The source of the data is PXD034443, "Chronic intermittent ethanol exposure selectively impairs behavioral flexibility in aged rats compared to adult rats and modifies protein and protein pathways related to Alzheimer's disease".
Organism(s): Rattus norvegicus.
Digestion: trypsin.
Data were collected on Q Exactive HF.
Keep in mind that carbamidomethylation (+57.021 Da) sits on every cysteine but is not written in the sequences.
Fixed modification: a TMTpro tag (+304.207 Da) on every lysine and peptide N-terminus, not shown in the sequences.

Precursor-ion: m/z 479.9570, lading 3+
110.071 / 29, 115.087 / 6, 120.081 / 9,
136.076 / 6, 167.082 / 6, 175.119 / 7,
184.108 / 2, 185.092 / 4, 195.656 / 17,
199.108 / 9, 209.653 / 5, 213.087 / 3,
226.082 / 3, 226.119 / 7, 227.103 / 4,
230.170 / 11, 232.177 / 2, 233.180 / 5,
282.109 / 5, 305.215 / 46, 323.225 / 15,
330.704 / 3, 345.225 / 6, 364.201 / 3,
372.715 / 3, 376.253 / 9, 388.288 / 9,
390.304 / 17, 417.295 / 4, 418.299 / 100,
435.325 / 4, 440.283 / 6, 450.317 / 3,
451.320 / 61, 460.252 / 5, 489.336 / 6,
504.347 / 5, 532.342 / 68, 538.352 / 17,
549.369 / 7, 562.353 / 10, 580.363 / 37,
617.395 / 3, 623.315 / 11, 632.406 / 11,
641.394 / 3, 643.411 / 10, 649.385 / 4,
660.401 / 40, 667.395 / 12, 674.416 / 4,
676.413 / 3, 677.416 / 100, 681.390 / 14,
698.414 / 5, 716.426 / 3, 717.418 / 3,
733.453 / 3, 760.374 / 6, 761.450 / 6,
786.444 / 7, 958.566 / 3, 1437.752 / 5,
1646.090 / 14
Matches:
1) LNQTPEK | 99%
Modified residues: only the fixed ones | Chemical formula: C51[13C]14H110N12[15N]4O19 | Precursor mass error: +0.5 ppm | Bonds covered: 6 of 6
Assignments: 199.108 int(TP) | 227.103 int(PE) | 305.215 tag ion | 390.304 a(1) | 418.299 b(1) | 451.320 y(1) | 504.347 a(2) | 532.342 b(2) | 562.353 y(2)-H2O | 580.363 y(2) | 632.406 a(3) | 660.401 b(3) | 677.416 y(3) | 733.453 a(4) | 761.450 b(4)